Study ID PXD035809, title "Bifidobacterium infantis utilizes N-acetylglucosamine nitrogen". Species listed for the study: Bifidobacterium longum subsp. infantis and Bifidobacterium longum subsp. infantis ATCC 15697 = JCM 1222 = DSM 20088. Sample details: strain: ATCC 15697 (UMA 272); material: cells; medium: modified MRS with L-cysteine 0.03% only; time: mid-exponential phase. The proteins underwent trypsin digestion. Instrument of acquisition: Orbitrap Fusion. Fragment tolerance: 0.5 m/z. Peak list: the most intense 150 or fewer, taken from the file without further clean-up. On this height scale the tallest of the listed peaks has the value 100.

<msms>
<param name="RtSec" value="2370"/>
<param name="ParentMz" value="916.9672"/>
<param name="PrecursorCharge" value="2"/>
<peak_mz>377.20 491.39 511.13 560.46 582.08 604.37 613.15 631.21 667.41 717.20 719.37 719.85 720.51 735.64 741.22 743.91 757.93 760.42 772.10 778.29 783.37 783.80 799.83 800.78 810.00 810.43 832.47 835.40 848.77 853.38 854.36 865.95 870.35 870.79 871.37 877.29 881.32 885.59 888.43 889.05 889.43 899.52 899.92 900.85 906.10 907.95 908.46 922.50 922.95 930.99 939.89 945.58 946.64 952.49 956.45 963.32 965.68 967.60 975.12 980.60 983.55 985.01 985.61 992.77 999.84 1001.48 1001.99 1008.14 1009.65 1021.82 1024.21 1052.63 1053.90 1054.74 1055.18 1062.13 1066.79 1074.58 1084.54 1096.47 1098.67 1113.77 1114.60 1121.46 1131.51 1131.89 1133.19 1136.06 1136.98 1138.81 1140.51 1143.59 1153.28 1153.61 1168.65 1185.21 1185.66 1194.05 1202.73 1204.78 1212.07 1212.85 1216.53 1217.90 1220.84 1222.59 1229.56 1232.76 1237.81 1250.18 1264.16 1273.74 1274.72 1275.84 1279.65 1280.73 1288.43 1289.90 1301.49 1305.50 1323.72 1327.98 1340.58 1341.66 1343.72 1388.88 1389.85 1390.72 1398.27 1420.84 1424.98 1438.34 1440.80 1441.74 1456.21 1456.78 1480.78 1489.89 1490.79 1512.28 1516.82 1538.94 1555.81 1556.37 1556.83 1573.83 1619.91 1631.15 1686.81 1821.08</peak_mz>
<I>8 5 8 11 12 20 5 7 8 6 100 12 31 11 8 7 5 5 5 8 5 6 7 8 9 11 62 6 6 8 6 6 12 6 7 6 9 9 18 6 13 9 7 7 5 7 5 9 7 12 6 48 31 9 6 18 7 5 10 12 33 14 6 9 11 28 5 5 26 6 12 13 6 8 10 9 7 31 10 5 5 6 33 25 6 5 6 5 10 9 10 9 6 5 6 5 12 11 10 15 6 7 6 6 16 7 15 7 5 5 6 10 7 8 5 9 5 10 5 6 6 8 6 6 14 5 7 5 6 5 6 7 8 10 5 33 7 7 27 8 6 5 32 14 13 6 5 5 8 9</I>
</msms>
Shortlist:
1. ITETDAQELIDNIVMK (50%)
2. ITETDAQEIIDNLVMK (50%)
What each peak is, taking the likeliest candidate:
377.20	y3
604.37	y5
719.37	y6
810.00	y14 2+
832.47	y7
870.35	b8-H2O
888.43	b8
945.58	y8
946.64	y8 13C
983.55	b9-H2O
1001.48	b9
1074.58	y9
1114.60	b10
1185.66	y10-NH3
1202.73	y10
1229.56	b11
1273.74	y11
1274.72	y11 13C
1343.72	b12
1456.78	b13
1555.81	b14
1686.81	b15